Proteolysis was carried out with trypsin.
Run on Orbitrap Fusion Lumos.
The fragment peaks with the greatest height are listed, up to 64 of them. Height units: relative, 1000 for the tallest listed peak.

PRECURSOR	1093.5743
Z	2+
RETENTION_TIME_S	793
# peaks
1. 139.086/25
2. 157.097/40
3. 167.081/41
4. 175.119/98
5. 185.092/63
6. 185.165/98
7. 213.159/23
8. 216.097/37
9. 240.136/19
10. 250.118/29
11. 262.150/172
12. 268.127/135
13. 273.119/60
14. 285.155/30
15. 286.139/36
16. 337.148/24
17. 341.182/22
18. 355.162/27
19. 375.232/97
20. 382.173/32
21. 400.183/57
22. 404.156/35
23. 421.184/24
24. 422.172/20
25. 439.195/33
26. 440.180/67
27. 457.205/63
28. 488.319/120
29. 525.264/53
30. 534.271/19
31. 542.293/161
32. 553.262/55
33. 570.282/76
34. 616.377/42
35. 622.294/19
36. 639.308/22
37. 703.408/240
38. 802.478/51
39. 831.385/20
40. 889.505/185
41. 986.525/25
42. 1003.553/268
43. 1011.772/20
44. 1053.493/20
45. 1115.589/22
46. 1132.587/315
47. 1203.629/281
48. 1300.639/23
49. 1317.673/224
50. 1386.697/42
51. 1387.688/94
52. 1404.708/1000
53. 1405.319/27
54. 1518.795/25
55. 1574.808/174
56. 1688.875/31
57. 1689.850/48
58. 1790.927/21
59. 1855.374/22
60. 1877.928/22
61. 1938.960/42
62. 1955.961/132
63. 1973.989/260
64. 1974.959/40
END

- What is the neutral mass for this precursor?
  2185.134 Da [(m/z − 1.00728) × 2].

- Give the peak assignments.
  157.097 (internal-PS-CO), 167.081 (internal-PS-H2O), 175.119 (y1), 185.092 (internal-PS), 185.165 (a2), 213.159 (b2), 216.097 (internal-TN), 262.150 (y2), 268.127 (internal-PST-H2O), 273.119 (internal-TNG), 285.155 (internal-NGI), 286.139 (internal-PST), 375.232 (y3), 400.183 (internal-PSTN), 457.205 (internal-PSTNG), 488.319 (y4), 616.377 (y5), 703.408 (y6), 802.478 (y7), 889.505 (y8), 986.525 (y9-NH3), 1003.553 (y9), 1132.587 (y10), 1203.629 (y11), 1300.639 (y12-NH3), 1317.673 (y12), 1386.697 (y13-H2O), 1387.688 (y13-NH3), 1404.708 (y13), 1574.808 (y15), 1955.961 (y19-H2O), 1973.989 (y19)

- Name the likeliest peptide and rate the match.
  IVPSTNGISNAENSVSQLISR (prob. 99%)

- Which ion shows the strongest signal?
  At m/z 1404.708 the ion is y13, which denotes the last 13 residues (SNAENSVSQLISR), charge 1+.